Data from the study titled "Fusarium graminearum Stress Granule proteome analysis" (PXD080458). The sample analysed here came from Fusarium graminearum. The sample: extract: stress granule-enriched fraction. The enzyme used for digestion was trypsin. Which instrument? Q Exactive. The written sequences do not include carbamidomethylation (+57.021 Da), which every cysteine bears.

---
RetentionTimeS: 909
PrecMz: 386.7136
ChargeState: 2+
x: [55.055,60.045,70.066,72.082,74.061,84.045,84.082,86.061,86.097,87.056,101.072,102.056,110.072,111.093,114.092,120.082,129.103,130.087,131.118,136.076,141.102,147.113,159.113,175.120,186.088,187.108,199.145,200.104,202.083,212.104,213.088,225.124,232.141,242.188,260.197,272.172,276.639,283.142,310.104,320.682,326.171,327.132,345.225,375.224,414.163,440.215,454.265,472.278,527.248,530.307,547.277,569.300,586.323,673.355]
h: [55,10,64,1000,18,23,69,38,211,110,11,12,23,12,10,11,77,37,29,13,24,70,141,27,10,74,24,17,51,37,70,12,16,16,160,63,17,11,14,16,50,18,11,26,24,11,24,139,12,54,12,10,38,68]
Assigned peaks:
60.045,imm S
70.066,imm P
72.082,imm V
84.082,imm K-NH3
86.097,imm L/I
87.056,imm N
129.103,y1-H2O
130.087,y1-NH3
147.113,y1
159.113,a2
187.108,b2
202.083,int SN
212.104,int NP
213.088,int PD
242.188,y2-H2O
260.197,y2
283.142,b3-H2O
326.171,int PDL
327.132,int NPD
375.224,y3
414.163,int SNPD
440.215,int NPDL
454.265,y4-H2O
472.278,y4
569.300,y5-NH3
586.323,y5
673.355,y6
Call: VSNPDLK
Estimated confidence: confident
Molecular formula: C33H57N9O12 | Explained intensity: 82% | Backbone bonds with an ion: 6 of 6 | Source protein: Alpha/beta hydrolase fold-3 domain-containing protein (FUG_LOCUS114711, A0A2H3G5E6) | Residues: 248-254 | Observed mass: 771.413 Da | Residues the ladder does not order: none